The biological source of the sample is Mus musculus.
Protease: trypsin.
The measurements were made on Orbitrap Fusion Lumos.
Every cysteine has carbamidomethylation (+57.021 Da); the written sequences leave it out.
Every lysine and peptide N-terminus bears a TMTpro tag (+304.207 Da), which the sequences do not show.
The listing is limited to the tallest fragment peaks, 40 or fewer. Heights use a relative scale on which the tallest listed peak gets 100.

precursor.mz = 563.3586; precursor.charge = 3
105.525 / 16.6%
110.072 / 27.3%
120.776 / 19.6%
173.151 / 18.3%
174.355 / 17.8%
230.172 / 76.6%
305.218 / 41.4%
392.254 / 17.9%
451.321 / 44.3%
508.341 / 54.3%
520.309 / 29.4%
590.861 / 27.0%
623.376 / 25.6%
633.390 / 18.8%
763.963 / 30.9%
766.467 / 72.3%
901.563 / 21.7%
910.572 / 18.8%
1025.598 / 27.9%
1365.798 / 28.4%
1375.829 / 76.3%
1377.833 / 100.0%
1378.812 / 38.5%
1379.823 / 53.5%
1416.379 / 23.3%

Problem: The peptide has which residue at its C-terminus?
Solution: Lysine, K.

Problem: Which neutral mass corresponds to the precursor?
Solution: With 1.00728 as the proton mass, (m/z − 1.00728) × 3 = 1687.054 Da.

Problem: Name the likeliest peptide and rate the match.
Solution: SQIKDGK (99%)

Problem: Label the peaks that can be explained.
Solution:
392.25 → b1+
451.32 → y1+
508.34 → y2+
520.31 → b2+
590.86 → b5++
623.38 → y3+
633.39 → b3+